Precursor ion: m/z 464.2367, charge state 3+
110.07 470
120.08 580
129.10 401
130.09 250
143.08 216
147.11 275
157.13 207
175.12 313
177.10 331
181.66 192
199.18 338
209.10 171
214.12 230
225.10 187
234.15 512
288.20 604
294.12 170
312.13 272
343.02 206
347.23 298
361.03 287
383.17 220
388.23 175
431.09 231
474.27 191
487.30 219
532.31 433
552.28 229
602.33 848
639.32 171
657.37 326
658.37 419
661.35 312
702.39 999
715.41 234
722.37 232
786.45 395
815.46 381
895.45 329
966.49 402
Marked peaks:
mz,ion
120.08,imm(F)
234.15,y(2)
110.07,imm(H)
532.31,y(5)
966.49,y(9)
129.10,y(1)-H2O
895.45,y(8)
661.35,y(6)
347.23,y(3)
147.11,y(1)
312.13,internal SSH
130.09,y(1)-NH3
552.28,y(10)++
383.17,internal SSHA
639.32,y(12)++
294.12,internal SSH-H2O
Best candidate: LSSHASFEGQLSK (confidence 0.99)
PTMs: none
Elemental formula: C60H95N17O21
Precursor error: -0.4 ppm
Bond coverage: 9 of 12
Neutral mass: 1389.688 Da
Order not fixed by the main ion series: S6-F7, G9-Q10
Likely also present: AAAIQADLR, 2+, precursor 464.77. Ions: b(2) 143.08, y(1) 175.12, b(3) 214.12, y(2) 288.20, y(4) 474.27, y(5) 602.33, y(6) 715.41, y(7) 786.45

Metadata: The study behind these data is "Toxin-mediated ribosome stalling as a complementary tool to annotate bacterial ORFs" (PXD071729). organism=Mycobacterium tuberculosis H37Rv. The digestion used trypsin. Measurements were performed with Orbitrap Eclipse as the instrument.